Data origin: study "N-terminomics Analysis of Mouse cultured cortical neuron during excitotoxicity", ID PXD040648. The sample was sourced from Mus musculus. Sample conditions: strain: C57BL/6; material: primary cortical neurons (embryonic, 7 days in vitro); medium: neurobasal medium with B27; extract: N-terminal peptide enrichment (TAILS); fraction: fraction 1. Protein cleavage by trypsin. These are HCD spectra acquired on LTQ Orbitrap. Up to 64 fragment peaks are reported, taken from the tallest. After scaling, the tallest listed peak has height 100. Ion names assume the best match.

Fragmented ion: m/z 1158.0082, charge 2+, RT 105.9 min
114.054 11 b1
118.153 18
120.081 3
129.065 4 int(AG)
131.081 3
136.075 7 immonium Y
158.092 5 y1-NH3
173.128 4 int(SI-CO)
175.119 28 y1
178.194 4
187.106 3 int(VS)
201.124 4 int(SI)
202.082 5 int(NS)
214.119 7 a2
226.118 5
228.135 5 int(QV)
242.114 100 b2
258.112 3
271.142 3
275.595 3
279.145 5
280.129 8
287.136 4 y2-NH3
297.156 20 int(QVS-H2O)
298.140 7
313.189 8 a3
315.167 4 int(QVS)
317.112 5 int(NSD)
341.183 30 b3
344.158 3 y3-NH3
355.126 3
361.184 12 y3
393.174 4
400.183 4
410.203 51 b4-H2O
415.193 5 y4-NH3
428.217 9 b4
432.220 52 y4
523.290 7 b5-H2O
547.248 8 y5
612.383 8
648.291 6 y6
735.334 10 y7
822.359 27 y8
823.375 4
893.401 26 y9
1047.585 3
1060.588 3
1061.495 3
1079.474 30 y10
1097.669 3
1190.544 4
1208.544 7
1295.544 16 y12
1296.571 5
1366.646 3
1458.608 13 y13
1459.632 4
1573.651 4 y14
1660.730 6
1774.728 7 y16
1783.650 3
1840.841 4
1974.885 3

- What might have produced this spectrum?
  (ac)-AQVSINSDYSEWASSTDAGER
How sure: 99%

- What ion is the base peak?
  At m/z 242.114 the ion is b2, which denotes the first 2 residues (AQ), charge 1+.

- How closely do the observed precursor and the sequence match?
  Theory gives m/z 1158.0066; the error is then +1.4 ppm.

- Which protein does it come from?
  Sodium-coupled neutral amino acid transporter 7 (Slc38a7, Q8BWH0), residues 2 to 22.